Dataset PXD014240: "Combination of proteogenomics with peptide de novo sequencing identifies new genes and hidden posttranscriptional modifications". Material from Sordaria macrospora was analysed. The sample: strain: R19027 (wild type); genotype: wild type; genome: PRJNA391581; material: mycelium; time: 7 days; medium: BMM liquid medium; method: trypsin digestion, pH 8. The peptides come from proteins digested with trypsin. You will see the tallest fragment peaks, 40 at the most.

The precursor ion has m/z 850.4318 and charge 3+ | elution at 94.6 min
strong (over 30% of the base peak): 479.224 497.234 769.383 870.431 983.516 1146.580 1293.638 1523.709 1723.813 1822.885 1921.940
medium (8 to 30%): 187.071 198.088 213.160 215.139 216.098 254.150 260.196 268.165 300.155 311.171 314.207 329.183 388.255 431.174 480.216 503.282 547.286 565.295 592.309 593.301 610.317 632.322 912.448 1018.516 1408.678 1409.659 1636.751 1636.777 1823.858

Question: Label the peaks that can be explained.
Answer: {"y2 +LK": 260.20, "y3 +Q": 388.26, "y4 +D": 503.28, "y5 +E": 632.32, "y6 +H": 769.38, "y7 +T": 870.43, "y8 +L": 983.52, "y9 +Y": 1146.58, "y10 +F": 1293.64, "y11 +D": 1408.68, "y12 +D": 1523.71, "y13 +I": 1636.78, "y14 +S": 1723.81, "y15 +V": 1822.89, "y16 +V": 1921.94, "b2 +EG": 187.07, "b3 +L": 300.16, "b5-18": 497.23, "b6-18": 610.32, "internal-NT-18": 198.09, "internal-LV": 213.16, "internal-TL": 215.14, "internal-NT": 216.10, "internal-LNT-18": 311.17, "internal-TLV": 314.21, "internal-LNT": 329.18, "internal-SIDD": 431.17}

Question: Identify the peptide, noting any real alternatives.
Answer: EGLNTLVVSIDDFYLTHEDQLK
Probability: 99%
Could also be: none in contention